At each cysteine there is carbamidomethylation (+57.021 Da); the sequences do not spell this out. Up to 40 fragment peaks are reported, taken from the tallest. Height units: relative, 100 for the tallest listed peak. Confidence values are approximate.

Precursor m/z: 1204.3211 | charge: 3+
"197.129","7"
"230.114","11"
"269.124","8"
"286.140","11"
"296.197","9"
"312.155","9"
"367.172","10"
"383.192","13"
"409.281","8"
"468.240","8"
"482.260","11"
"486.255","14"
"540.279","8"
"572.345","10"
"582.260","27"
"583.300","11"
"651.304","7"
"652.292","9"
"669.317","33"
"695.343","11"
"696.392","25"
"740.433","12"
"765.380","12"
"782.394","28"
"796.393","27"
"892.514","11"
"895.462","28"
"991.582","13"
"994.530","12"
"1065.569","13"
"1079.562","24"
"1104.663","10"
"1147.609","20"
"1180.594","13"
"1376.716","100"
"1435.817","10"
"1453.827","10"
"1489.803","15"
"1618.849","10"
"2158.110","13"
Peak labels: 1376.716 y13, 895.462 y8, 582.260 y5, 796.393 y7, 696.392 b7, 1079.562 y21^2+, 1147.609 y33^3+, 1489.803 y14, 486.255 b5, 1180.594 y11, 1065.569 y10, 991.582 b10, 2158.110 y21, 383.192 int(PVDA), 994.530 y9, 286.140 b3, 695.343 y6, 230.114 y2, 892.514 b9, 482.260 int(PVDAV), 367.172 y3, 1435.817 b14-H2O, 572.345 int(PVVLY), 1618.849 y15, 1453.827 b14, 1104.663 b11, 296.197 int(PVV), 312.155 int(PVD), 409.281 int(IPVV), 540.279 int(PGNTGL), 468.240 b5-H2O, 269.124 int(PGN), 197.129 int(PV)
Peptide call: VADLSPIPVVLYSVPGNTGLELPVDAVVTLSQHPN
Conf.: near certain
Alternatives: none
Elemental formula: C164H264N40O51
Theoretical neutral mass: 3609.9294 Da
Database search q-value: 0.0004
Species: Rattus norvegicus
Peptide ends: one end was not made by the enzyme
Order not fixed by the main ion series: V1-A2, L4-S5, P6-I7, P8-V9, Y12-V14, P15-L20, P23-V24, S31-Q32, P34-N35

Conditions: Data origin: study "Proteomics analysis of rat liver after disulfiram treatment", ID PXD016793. Species of origin: Rattus norvegicus. Conditions of this sample: strain: Sprague-Dawley; material: liver; treatment: none (standard diet alone); dose: 0 mg/kg body weight; medium: standard diet; time: 12 weeks. Digestion was done with trypsin. Tandem mass spectra were obtained on Q Exactive by means of HCD fragmentation.